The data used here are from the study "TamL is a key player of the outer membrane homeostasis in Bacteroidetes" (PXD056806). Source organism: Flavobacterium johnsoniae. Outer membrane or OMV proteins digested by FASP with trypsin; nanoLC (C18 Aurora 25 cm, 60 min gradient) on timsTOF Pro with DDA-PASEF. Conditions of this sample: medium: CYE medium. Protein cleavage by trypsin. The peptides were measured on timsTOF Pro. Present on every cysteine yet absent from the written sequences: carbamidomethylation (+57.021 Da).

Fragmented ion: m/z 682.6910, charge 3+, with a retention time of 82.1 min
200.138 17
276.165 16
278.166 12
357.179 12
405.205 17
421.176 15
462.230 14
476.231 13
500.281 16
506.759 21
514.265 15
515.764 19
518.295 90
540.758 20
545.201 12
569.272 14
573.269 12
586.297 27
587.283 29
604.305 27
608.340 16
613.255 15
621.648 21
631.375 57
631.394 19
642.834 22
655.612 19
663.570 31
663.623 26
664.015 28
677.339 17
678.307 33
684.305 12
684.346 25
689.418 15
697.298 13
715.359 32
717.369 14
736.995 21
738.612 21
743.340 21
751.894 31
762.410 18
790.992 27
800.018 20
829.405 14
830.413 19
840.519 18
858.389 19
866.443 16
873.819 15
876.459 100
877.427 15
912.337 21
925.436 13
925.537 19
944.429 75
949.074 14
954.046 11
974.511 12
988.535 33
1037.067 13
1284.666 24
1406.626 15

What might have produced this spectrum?
KASGEEINDLLNMLLETR
Est. probability: 0.99
Could also be: none

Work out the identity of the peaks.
[(200.138, "b2"), (276.165, "y2"), (405.205, "y3"), (500.281, "y4-18"), (518.295, "y4"), (631.375, "y5"), (642.834, "b12^2"), (715.359, "b7"), (762.410, "y6"), (829.405, "b8"), (876.459, "y7"), (877.427, "b16-17^2"), (944.429, "b9"), (1284.666, "b12")]